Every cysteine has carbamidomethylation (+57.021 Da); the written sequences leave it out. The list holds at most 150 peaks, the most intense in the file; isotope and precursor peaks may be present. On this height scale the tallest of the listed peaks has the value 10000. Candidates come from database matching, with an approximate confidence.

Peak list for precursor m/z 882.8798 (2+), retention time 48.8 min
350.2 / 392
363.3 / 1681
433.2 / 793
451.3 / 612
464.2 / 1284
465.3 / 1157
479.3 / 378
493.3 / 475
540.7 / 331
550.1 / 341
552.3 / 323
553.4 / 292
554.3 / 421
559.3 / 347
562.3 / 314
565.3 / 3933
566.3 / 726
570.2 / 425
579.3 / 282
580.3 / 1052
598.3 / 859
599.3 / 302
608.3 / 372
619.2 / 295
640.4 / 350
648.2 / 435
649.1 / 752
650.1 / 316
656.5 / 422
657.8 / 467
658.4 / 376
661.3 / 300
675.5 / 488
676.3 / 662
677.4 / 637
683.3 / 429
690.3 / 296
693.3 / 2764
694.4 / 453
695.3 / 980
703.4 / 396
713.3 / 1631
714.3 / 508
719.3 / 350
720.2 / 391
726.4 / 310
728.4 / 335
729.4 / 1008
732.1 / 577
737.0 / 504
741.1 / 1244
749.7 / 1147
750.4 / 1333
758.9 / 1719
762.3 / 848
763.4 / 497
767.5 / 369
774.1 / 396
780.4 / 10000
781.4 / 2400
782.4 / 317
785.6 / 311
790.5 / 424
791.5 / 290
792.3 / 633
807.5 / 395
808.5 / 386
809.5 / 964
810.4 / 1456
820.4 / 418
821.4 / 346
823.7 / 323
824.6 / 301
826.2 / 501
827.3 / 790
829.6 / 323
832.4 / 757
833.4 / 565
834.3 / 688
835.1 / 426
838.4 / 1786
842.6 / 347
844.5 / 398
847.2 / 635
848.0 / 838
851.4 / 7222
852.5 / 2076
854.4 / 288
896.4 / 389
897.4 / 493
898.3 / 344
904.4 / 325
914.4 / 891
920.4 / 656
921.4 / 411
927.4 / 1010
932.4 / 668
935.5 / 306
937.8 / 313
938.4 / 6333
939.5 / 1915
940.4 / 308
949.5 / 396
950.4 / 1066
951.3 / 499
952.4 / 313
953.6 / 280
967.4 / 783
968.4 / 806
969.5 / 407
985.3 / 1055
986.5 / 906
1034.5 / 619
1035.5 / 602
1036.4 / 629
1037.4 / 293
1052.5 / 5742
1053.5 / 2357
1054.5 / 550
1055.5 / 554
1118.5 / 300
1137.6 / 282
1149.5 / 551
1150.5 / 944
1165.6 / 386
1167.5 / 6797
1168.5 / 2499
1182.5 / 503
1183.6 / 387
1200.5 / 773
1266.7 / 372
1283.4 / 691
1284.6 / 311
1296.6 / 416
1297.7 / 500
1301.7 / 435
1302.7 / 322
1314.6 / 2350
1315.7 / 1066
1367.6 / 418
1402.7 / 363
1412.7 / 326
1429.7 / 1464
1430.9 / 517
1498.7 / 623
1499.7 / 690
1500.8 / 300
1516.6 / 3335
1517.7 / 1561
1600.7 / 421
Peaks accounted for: 363.3 = y3 +SEK, 464.2 = y4 +T, 565.3 = y5 +T, 693.3 = y6 +Q, 780.4 = y7 +S, 851.4 = y8 +A, 938.4 = y9 +S, 1052.5 = y10 +N, 1167.5 = y11 +D, 1314.6 = y12 +F, 1429.7 = y13 +D, 1516.6 = y14 +S, 758.9 = y14^2, 451.3 = b4, 598.3 = b5 +F, 713.3 = b6 +D, 827.3 = b7 +N, 914.4 = b8 +S, 985.3 = b9 +A, 1200.5 = b11 +SQ, 676.3 = y6-NH3, 762.3 = y7-H2O, 834.3 = y8-NH3, 920.4 = y9-H2O, 1034.5 = y10-H2O, 1149.5 = y11-H2O, 1150.5 = y11-NH3, 1296.6 = y12-H2O, 1498.7 = y14-H2O, 433.2 = b4-H2O, 580.3 = b5-H2O, 695.3 = b6-H2O, 810.4 = b7-NH3, 896.4 = b8-H2O, 897.4 = b8-NH3, 967.4 = b9-H2O, 968.4 = b9-NH3, 1182.5 = b11-H2O, 1600.7 = b15-H2O, 570.2 = a5, 566.3 = y5 M+1, 599.3 = b5 M+1, 694.4 = y6 M+1, 714.3 = b6 M+1, 781.4 = y7 M+1, 852.5 = y8 M+1, 898.3 = b8-NH3 M+1, 939.5 = y9 M+1, 969.5 = b9-NH3 M+1, 1053.5 = y10 M+1, 1168.5 = y11 M+1, 1183.6 = b11-H2O M+1, 1315.7 = y12 M+1, 1517.7 = y14 M+1
Match: TFSDFDNSASQTTSEK
ID confidence: near certain, 99%
Modifications: none
Formula: C73H109N19O32
Calculated monoisotopic mass: 1763.7486 Da
Precursor error: -2.0 ppm
Matched intensity: 66%
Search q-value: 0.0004
Organism: Mesomycoplasma hyopneumoniae
Observed mass: 1763.745 Da
Residues whose order the peaks leave open: T1-F2, S14-K16

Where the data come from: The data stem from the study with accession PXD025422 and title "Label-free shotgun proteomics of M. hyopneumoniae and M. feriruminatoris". The study's record names Mesomycoplasma hyopneumoniae 232 and Mycoplasma feriruminatoris. Whole-proteome label-free shotgun comparison of a slow-growing mycoplasma (M. hyopneumoniae) and a fast-growing one (M. feriruminatoris) to study proteome features linked to growth rate. Cells of each species were grown in their own medium, lysed with urea or SDS buffer, with two biological replicates per condition and species. Sample details: strain: 232; material: cells; medium: Hayflick medium without glucose with 0.5% sodium pyruvate; time: 48 h growth. The peptides result from digestion with trypsin. Instrument = LTQ Orbitrap Velos; fragmentation = CID. MS2 resolution: low (0.5 m/z tolerance).